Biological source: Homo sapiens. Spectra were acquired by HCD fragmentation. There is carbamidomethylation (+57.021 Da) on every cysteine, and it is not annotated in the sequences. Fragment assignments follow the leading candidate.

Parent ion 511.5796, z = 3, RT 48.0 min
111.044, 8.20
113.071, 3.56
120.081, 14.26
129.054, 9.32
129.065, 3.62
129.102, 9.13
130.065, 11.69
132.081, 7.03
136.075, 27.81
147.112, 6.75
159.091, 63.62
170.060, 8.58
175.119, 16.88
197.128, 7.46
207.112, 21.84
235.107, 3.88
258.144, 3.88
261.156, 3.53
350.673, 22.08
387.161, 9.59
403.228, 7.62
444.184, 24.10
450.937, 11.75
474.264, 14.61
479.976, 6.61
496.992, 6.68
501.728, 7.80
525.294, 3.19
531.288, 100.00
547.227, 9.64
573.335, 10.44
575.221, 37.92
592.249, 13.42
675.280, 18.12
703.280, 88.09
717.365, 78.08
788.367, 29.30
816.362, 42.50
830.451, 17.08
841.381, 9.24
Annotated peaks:
| m/z | ion |
|---|---|
| 129.065 | int(GA) |
| 159.091 | imm. W |
| 175.119 | y1 |
| 350.673 | y6-NH3^2 |
| 387.161 | b3 |
| 403.228 | y3 |
| 444.184 | b4 |
| 474.264 | y4 |
| 501.728 | b8^2 |
| 531.288 | y5 |
| 547.227 | a5 |
| 575.221 | b5 |
| 675.280 | a6 |
| 703.280 | b6 |
| 717.365 | y6 |
| 788.367 | a7 |
| 816.362 | b7 |
| 830.451 | y7 |
Suggested sequence: RDDGMQIWGAVER
Reliability: confident
Modifications: none
Chemical formula: C64H101N21O21S
Calculated mass: 1531.7202 Da
Mass error: -2.1 ppm
Matched intensity: 74%
Backbone bonds with an ion: 9 of 12
Observed mass: 1531.717 Da
Residues whose order the peaks leave open: R1-D3, V11-E12